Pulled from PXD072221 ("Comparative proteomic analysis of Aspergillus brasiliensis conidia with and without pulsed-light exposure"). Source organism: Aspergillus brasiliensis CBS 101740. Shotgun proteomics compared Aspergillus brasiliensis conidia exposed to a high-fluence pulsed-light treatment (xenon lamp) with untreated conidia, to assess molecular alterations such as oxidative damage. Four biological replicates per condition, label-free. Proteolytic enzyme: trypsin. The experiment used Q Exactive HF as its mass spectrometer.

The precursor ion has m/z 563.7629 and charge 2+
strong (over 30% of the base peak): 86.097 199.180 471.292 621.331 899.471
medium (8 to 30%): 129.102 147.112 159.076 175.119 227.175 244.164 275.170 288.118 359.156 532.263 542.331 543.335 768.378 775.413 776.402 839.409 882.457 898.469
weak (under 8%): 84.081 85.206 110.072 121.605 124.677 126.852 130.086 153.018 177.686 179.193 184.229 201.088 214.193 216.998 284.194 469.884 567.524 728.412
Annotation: 175.119 y1 | 621.331 y5 | 768.378 y6 | 839.409 y7 | 159.076 b2 | 288.118 b3 | 359.156 b4 | 775.413 y7-CH4SO
Likeliest peptide: TGEAM[Oxidation]PTTFR
Certainty: high
Runners-up: -
Modified residues: oxidation on M5
Elemental formula: C47H75N13O17S
Calculated monoisotopic mass: 1125.5125 Da
Mass error: -1.1 ppm
Protein: NmrA-like domain-containing protein (ASPBRDRAFT_36380, A0A1L9UZN0)
Residues: 153-162
Organism: Aspergillus brasiliensis
Neutral mass: 1125.511 Da
Stretches of unproven order: T1-G2, P6-F9
Likely also present: LIGNGQAPVQK, 2+, precursor 562.82. Ions: 147.112 y1 | 227.175 b2 | 275.170 y2 | 284.194 b3 | 471.292 y4 | 542.331 y5 | 898.469 y9